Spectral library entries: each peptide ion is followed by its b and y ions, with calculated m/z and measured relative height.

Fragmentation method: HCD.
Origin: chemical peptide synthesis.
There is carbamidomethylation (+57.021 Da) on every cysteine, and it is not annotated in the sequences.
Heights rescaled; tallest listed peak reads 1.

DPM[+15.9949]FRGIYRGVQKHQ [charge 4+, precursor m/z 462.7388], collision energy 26
[147.076, 0.43] = y1
[213.087, 0.09] = b2
[284.135, 0.14] = y2
[332.150, 0.06] = b5^2+
[447.921, 0.14] = y11^3+
[496.944, 0.77] = y12^3+
[508.275, 0.14] = y8^2+
[540.289, 0.11] = y4
[545.956, 1.00] = y13^3+
[567.960, 0.06] = b14^3+
[578.307, 0.63] = y14^3+
[593.328, 0.11] = y10^2+

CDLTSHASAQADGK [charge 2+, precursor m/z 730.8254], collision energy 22
[204.134, 1.00] = y2
[276.065, 0.28] = b2
[319.161, 0.28] = y3
[389.149, 0.32] = b3
[390.198, 0.28] = y4
[490.197, 0.32] = b4
[593.297, 0.96] = y12^2+
[676.326, 0.36] = y7
[714.288, 0.36] = b6
[747.363, 0.44] = y8
[785.325, 0.36] = b7
[872.357, 0.20] = b8
[884.422, 0.44] = y9
[971.454, 0.60] = y10
[1072.502, 0.44] = y11
[1142.490, 0.20] = b11
[1257.516, 0.76] = b12

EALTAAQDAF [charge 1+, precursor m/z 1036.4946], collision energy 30
[166.086, 0.39] = y1
[201.087, 0.88] = b2
[237.123, 0.22] = y2
[314.171, 0.69] = b3
[352.150, 0.24] = y3
[415.219, 0.65] = b4
[480.209, 0.49] = y4
[486.256, 1.00] = b5
[551.246, 0.24] = y5
[557.293, 0.94] = b6
[685.352, 0.22] = b7
[800.378, 0.35] = b8
[836.415, 0.12] = y8
[871.416, 0.18] = b9

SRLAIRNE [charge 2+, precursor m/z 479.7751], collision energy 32
[148.060, 0.07] = y1
[244.140, 0.23] = b2
[262.103, 0.12] = y2
[349.227, 0.49] = b6^2+
[357.224, 0.07] = b3
[406.248, 0.23] = b7^2+
[418.204, 0.16] = y3
[428.262, 0.30] = b4
[436.259, 0.07] = y7^2+
[531.289, 0.19] = y4
[541.346, 0.47] = b5
[602.326, 0.51] = y5
[715.410, 1.00] = y6

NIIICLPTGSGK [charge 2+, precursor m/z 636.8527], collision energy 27
[147.113, 0.01] = y1
[204.134, 0.02] = y2
[228.134, 1.00] = b2
[291.166, 0.01] = y3
[341.218, 0.62] = b3
[348.188, 0.04] = y4
[410.205, 0.03] = y8^2+
[449.235, 0.02] = y5
[454.302, 0.08] = b4
[466.747, 0.05] = y9^2+
[523.289, 0.07] = y10^2+
[546.288, 0.54] = y6
[579.831, 0.01] = y11^2+
[614.333, 0.03] = b5
[659.372, 0.21] = y7
[727.417, 0.02] = b6
[819.403, 0.80] = y8
[932.487, 0.94] = y9
[1045.571, 0.96] = y10

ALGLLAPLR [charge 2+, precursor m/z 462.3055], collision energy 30
[175.119, 0.08] = y1
[185.128, 0.30] = b2
[242.150, 0.44] = b3
[285.192, 0.02] = y5^2+
[355.234, 0.13] = b4
[385.256, 0.22] = y3
[456.293, 0.57] = y4
[468.318, 0.02] = b5
[569.377, 0.84] = y5
[682.461, 0.10] = y6
[739.482, 1.00] = y7

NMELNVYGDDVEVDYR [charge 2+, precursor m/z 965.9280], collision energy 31
[175.119, 0.04] = y1
[246.091, 0.35] = b2
[338.182, 0.44] = y2
[375.133, 0.40] = b3
[453.209, 0.09] = y3
[488.217, 0.11] = b4
[552.278, 0.07] = y4
[602.260, 0.10] = b5
[681.320, 0.09] = y5
[701.329, 0.18] = b6
[780.389, 0.11] = y6
[864.392, 0.02] = b7
[895.416, 0.13] = y7
[1010.443, 0.08] = y8
[1067.464, 0.59] = y9
[1230.527, 1.00] = y10
[1329.596, 0.22] = y11
[1443.639, 0.31] = y12
[1556.723, 0.13] = y13
[1685.765, 0.04] = y14

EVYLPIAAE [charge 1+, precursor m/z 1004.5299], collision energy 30
[148.060, 0.10] = y1
[229.118, 0.46] = b2
[290.135, 0.17] = y3
[392.182, 0.65] = b3
[403.219, 0.05] = y4
[500.271, 1.00] = y5
[505.266, 0.11] = b4
[602.318, 0.08] = b5
[613.356, 0.09] = y6
[715.403, 0.03] = b6
[786.440, 0.04] = b7

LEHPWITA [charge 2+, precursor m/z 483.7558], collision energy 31
[191.103, 1.00] = y2
[243.134, 0.05] = b2
[332.166, 0.13] = b5^2+
[380.193, 0.72] = b3
[388.708, 0.03] = b6^2+
[439.232, 0.07] = b7^2+
[477.246, 0.06] = b4
[663.325, 0.74] = b5
[776.409, 0.52] = b6
[877.457, 0.05] = b7

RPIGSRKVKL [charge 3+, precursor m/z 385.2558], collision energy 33
[132.102, 0.62] = y1
[254.161, 0.23] = b2
[260.197, 0.15] = y2
[334.204, 0.19] = b6^2+
[367.245, 0.06] = b3
[394.261, 0.07] = y7^2+
[398.251, 1.00] = b7^2+
[424.267, 0.14] = b4
[447.785, 0.47] = b8^2+
[499.329, 0.16] = y9^2+
[511.299, 0.15] = b5
[511.833, 0.92] = b9^2+
[667.400, 0.08] = b6
[787.515, 0.21] = y7
[900.599, 0.06] = y8
[997.652, 0.11] = y9

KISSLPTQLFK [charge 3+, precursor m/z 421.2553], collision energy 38
[147.113, 0.68] = y1
[242.186, 0.17] = b2
[294.181, 1.00] = y2
[329.218, 0.13] = b3
[367.216, 0.10] = y6^2+
[407.265, 0.43] = y3
[416.250, 0.43] = b4
[529.334, 0.38] = b5
[535.324, 0.17] = y4
[636.372, 0.51] = y5
[733.424, 0.29] = y6

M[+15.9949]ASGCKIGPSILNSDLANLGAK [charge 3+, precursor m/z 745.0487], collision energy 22
[219.080, 0.35] = b2
[275.171, 0.10] = y3
[306.112, 0.06] = b3
[388.255, 0.03] = y4
[501.764, 0.06] = y10^2+
[502.298, 0.10] = y5
[503.228, 0.16] = b10^2+
[523.164, 0.06] = b5
[558.306, 0.13] = y11^2+
[559.770, 0.45] = b11^2+
[573.336, 0.23] = y6
[614.848, 0.03] = y12^2+
[616.312, 0.42] = b12^2+
[673.334, 0.29] = b13^2+
[686.420, 0.19] = y7
[706.891, 0.10] = y14^2+
[716.850, 0.16] = b14^2+
[735.402, 0.13] = y15^2+
[764.343, 0.16] = b7
[774.363, 0.16] = b15^2+
[801.446, 0.29] = y8
[821.364, 0.10] = b8
[830.905, 0.06] = b16^2+
[855.991, 0.03] = y17^2+
[866.424, 0.03] = b17^2+
[888.479, 0.52] = y9
[936.006, 0.03] = y18^2+
[964.517, 0.26] = y19^2+
[979.987, 0.06] = b19^2+
[1002.521, 1.00] = y10
[1005.449, 0.10] = b10
[1008.033, 0.48] = y20^2+
[1043.552, 0.06] = y21^2+
[1115.605, 0.39] = y11
[1118.533, 0.16] = b11
[1231.617, 0.06] = b12

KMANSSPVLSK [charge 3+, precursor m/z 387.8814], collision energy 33
[147.113, 0.54] = y1
[223.115, 0.03] = b4^2+
[234.145, 0.92] = y2
[260.143, 0.06] = b2
[266.631, 0.02] = b5^2+
[272.179, 0.50] = y5^2+
[331.180, 0.14] = b3
[347.229, 0.91] = y3
[445.223, 0.14] = b4
[446.297, 0.37] = y4
[532.255, 0.24] = b5
[543.350, 1.00] = y5
[619.287, 0.10] = b6
[630.382, 0.03] = y6
[815.408, 0.01] = b8